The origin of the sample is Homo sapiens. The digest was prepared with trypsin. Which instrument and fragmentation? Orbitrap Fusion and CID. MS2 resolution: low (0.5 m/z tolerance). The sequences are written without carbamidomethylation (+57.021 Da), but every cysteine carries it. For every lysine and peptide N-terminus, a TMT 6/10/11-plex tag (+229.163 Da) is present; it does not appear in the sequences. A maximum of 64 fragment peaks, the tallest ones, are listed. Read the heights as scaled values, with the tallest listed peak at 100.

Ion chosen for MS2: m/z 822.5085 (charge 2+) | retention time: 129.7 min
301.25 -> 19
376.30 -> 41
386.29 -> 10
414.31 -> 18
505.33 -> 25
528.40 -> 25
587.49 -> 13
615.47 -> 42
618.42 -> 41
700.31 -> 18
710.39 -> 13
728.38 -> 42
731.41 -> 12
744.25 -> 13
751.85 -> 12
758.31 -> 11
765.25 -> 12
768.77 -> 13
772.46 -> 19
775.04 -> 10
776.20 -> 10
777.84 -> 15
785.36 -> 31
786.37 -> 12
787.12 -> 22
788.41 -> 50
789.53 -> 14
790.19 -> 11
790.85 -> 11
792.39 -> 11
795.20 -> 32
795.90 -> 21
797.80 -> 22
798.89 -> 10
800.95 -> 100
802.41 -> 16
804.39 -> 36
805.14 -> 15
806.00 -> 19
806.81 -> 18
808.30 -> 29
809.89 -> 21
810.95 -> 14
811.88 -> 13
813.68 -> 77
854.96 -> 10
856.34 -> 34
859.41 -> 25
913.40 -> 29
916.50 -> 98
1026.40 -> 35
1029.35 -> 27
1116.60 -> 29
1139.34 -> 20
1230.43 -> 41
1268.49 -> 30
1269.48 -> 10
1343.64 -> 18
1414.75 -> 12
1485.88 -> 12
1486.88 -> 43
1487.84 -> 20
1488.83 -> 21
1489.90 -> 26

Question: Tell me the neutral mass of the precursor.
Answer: Using (m/z − 1.00728) × 2, the mass is 1643.002 Da.

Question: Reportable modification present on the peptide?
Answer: No, there is none to report.

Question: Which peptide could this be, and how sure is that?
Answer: {"AINSLGAGIIEK": "confident, 99%"}

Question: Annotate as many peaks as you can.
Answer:
y7 916.50
p-H2O++ 813.68
y5 788.41
b5 728.38
b4 615.47
y1 376.30
y10 1230.43
y3 618.42
b9 1026.40
b7 856.34
b6 785.36
b11 1268.49
y9 1116.60
b8 913.40
y8 1029.35
y2 505.33
y6 859.41
b3 528.40
b1 301.25
b2 414.31
y11 1343.64
a5 700.31
y5 isotope 789.53
b5-H2O 710.39
b6 isotope 786.37
y4 731.41
b11 isotope 1269.48
a2 386.29

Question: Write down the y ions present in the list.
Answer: y1, y2, y3, y4, y5, y6, y7, y8, y9, y10 and y11.

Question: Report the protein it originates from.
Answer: Lysine-specific histone demethylase 2 (KDM1B, Q8NB78), residues 650 to 661.

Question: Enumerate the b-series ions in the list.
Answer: b1, b2, b3, b4, b5, b6, b7, b8, b9 and b11.